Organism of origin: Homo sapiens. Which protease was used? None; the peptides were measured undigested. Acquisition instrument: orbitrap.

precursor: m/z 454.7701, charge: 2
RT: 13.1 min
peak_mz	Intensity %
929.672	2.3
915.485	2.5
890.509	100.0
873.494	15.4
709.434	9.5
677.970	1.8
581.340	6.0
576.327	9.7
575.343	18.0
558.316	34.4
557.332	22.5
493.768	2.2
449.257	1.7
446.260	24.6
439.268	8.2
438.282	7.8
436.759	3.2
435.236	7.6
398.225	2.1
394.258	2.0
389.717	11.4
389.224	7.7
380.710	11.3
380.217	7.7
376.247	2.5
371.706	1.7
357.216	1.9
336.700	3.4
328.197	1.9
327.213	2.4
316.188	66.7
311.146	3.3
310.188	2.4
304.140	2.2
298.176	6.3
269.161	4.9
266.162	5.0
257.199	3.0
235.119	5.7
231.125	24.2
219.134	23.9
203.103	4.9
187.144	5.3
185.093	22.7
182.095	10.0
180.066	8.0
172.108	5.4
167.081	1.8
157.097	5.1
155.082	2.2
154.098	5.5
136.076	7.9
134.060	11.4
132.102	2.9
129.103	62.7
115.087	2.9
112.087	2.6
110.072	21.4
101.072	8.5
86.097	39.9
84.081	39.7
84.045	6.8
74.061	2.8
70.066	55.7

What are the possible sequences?
QAKKHPSL (secure)

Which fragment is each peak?
mz,ion
132.10,y1+
219.13,y2+
316.19,y3+
581.34,y5+
709.43,y6+
328.20,b3+
389.22,b7++
298.18,y3-H2O+
435.24,y4-H2O+
182.10,b2-H2O+
310.19,b3-H2O+
438.28,b4-H2O+
439.27,b4-NH3+
575.34,b5-H2O+
576.33,b5-NH3+
336.70,b6-H2O++
380.22,b7-H2O++
380.71,b7-NH3++
101.07,a1+
172.11,a2+
446.26,parent-NH3++
157.10,internal-PS-CO
167.08,internal-PS-H2O
185.09,internal-PS
235.12,internal-HP
257.20,internal-KK
266.16,internal-KH
394.26,internal-KKH
70.07,imm(P)
84.05,imm(Q-NH3)
84.08,imm(K-NH3)
86.10,imm(L/I)
110.07,imm(H)

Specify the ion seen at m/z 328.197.
At m/z 328.197 the ion is b3+, which denotes the first 3 residues (QAK), charge 1+.

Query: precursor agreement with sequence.
Using the theoretical m/z of 454.7693, one obtains an error of +1.9 ppm.

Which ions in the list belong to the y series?
y1, y2, y3, y5 and y6.